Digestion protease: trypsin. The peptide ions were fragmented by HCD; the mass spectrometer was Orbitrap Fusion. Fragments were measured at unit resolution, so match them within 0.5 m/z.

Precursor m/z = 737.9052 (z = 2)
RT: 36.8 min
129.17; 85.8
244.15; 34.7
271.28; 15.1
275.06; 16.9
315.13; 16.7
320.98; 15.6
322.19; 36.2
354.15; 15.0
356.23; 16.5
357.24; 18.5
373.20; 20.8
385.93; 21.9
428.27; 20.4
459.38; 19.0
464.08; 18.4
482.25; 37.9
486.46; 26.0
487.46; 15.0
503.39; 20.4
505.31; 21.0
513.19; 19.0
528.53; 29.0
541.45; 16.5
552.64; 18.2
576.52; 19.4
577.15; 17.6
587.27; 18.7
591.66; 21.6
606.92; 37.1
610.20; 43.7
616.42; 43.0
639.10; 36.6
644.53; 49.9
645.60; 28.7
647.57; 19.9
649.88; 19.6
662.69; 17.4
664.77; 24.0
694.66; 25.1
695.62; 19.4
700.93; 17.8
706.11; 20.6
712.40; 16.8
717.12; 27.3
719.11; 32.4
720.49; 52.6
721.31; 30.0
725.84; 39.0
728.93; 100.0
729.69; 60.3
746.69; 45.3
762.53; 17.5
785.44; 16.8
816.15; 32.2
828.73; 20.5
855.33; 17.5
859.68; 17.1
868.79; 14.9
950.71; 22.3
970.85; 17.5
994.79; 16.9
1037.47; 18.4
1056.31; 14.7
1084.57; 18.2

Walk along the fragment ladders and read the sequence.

The precursor at m/z 737.9052, charge 2+, has a neutral mass of 1473.796 Da.

y series, C-terminal residue first, counted from water plus a proton (19.018):
y2 275.06: +256.04 = possibly K/Q + K/Q
y4 503.39: +228.33 = a gap that may be D + L/I, or E + V, or M + P, or N + N (this step gives no order)
y5 616.42: +113.03 = L/I
y7 828.73: +212.31 = a gap that may be D + P, or L/I + V (this step gives no order)
y9 970.85: +142.12 = possibly A + A
y10 1084.57: +113.72 = N
Last y ion to whole peptide (MH+): 390.23 = residues left unassigned

For the b series, read from the N-terminus and start from a proton (1.007):
b(n) 505.31: +504.30 = residues left unassigned
b(n) 576.52: +71.21 = A
b(n) 647.57: +71.05 = A
b(n) 746.69: +99.12 = V
b(n) 859.68: +112.99 = L/I

That gives {390.23}NAAVLL{228.33}{256.04}; these steps do not settle the rest. L = Leu or Ile.

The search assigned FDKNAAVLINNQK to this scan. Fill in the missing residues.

390.23: FDK, 390.190 by calculation
228.33: NN, 228.086 by calculation
256.04: QK, 256.154 by calculation
Whole peptide: calculated 1473.794 Da, measured 1473.796.

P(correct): 99%
Fragment annotation: [(129.17, "y1-H2O"), (275.06, "y2"), (373.20, "b3-H2O"), (503.39, "y4"), (505.31, "b4"), (576.52, "b5"), (606.92, "y11(2+)"), (616.42, "y5"), (647.57, "b6"), (728.93, "prec-H2O(2+)"), (746.69, "b7"), (828.73, "y7"), (859.68, "b8"), (970.85, "y9"), (1084.57, "y10")]